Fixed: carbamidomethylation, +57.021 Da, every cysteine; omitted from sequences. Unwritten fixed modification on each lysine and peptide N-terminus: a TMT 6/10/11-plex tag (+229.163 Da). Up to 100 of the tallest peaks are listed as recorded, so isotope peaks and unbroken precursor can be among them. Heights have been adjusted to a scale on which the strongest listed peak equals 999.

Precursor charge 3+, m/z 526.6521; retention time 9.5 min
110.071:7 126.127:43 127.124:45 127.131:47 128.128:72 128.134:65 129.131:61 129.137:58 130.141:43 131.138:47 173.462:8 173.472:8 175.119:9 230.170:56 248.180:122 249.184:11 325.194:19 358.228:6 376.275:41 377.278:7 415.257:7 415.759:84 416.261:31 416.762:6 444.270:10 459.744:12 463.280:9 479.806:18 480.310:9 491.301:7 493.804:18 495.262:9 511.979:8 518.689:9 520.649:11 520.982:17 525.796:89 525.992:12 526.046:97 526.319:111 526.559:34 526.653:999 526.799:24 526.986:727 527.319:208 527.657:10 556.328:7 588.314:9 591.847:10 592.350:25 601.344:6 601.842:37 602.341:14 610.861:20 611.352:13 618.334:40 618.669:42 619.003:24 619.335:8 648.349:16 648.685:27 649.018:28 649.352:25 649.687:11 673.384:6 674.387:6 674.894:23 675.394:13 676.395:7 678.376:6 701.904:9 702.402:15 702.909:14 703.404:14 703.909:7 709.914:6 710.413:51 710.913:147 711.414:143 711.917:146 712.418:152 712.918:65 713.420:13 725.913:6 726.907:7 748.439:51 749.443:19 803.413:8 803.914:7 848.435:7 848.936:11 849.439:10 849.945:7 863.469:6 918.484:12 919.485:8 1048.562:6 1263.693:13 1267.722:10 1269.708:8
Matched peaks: 126.127 [reporter], 127.124 [reporter], 127.131 [reporter], 128.128 [reporter], 128.134 [reporter], 129.131 [reporter], 129.137 [reporter], 130.141 [reporter], 131.138 [reporter], 230.170 [intact tag], 358.228 [b1], 376.275 [y1], 377.278 [y1 isotope], 415.759 [b3++], 416.261 [b3++ isotope], 416.762 [b3++ 2nd isotope], 444.270 [b4++], 491.301 [y2], 493.804 [b5++], 520.649 [prec-H2O+++], 520.982 [prec-NH3+++], 526.653 [prec+++], 526.986 [prec+++ isotope], 527.319 [prec+++ 2nd isotope], 527.657 [prec+++ 3rd isotope], 592.350 [y3], 601.842 [b7++], 602.341 [b7++ isotope], 610.861 [y7++], 748.439 [y5], 749.443 [y5 isotope], 863.469 [y6]
Suggested sequence: QKDGVTDK [99%]
PTMs: only the fixed ones
Elemental formula: C60[13C]12H123N14[15N]3O21
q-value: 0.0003
From protein: Prohibitin-like protein (CTHT_0041710, G0SAB8)
Protein positions: 408-415
Precursor neutral mass: 1576.934 Da
Order taken from the database: none

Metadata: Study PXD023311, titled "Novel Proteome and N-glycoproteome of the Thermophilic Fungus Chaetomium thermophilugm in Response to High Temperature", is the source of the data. organism=Thermochaetoides thermophila. The enzyme used for digestion was trypsin. For these measurements the instrument was Q Exactive Plus and fragmentation was done by HCD.